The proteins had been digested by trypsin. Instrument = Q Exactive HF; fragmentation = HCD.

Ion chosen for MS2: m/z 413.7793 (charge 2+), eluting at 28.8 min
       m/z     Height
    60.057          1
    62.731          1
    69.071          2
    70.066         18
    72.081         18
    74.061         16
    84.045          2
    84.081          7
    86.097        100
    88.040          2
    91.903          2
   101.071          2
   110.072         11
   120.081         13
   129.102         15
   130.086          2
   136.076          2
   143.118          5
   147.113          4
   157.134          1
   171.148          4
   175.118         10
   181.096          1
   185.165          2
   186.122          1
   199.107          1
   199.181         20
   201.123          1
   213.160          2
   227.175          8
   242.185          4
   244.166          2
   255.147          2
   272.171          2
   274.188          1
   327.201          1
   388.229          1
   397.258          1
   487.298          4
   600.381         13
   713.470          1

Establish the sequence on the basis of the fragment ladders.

Precursor m/z 413.7793, charge 2+, neutral mass 825.544 Da.

Beginning at water plus a proton (19.018), read the y ions from the C-terminus:
y1 175.118: +156.100 = R
y2 274.188: +99.070 = V
y3 388.229: +114.041 = N
y4 487.298: +99.069 = V
y5 600.381: +113.083 = L/I
y6 713.470: +113.089 = L/I
From the last y ion to the intact peptide (MH+): 113.08 = L/I

The peptide matched here is IILVNVR; its mass is calculated as 825.544 Da. These steps cannot tell L from I.

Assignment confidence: 0.99
Fragment annotation:
- 175.118: y1
- 274.188: y2
- 388.229: y3
- 487.298: y4
- 600.381: y5
- 713.470: y6
- 227.175: b2
- 199.181: a2
- 185.165: LV-CO internal
- 213.160: LV internal
- 327.201: LVN internal
- 72.081: immonium V
- 86.097: immonium L/I